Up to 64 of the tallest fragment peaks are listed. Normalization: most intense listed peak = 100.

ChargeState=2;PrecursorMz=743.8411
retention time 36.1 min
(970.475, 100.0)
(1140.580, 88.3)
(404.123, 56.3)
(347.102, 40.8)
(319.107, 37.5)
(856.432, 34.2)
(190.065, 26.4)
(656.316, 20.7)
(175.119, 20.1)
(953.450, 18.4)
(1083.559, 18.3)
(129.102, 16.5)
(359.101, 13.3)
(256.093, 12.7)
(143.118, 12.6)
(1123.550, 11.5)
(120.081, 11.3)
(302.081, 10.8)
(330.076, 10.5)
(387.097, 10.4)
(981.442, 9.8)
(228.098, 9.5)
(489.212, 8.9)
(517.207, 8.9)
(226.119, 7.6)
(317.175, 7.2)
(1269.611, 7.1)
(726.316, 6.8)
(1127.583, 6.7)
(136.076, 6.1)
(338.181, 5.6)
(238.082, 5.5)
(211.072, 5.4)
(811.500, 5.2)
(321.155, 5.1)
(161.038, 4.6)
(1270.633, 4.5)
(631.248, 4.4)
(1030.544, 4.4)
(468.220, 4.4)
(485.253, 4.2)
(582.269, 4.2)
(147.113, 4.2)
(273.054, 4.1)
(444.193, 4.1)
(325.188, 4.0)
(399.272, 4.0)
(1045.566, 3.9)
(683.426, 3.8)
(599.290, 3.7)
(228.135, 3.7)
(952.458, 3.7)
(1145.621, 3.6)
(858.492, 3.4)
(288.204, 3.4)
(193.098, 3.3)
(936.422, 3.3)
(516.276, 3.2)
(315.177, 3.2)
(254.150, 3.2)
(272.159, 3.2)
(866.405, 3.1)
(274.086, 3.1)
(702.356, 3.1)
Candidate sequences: {"(cam)-C(cam)EGINISGNFYR": "70%", "something unlisted": "30%"}
Neutral mass: 1485.668 Da
Peak assignments:
970.475: y8
1140.580: y10
404.123: b3
347.102: b2
319.107: a2
856.432: y7
190.065: a1
656.316: y5
175.119: y1
953.450: y8-17
1083.559: y9
1123.550: y10-17
120.081: immonium F
489.212: a4
517.207: b4
1269.611: y11
136.076: immonium Y
338.181: y2
321.155: y2-17
631.248: b5
468.220: y3-17
485.253: y3
582.269: y4-17
599.290: y4
228.135: int. IN
952.458: y8-18

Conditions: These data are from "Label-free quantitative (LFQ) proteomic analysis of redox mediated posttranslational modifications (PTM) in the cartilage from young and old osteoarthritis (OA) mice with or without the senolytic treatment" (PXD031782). The sample was sourced from Mus musculus. Recorded for this sample: strain: C57BL/6; material: knee joint cartilage; health: osteoarthritis (anterior cruciate ligament transection). Proteins were cut into peptides with trypsin. Instrument used: Q Exactive HF.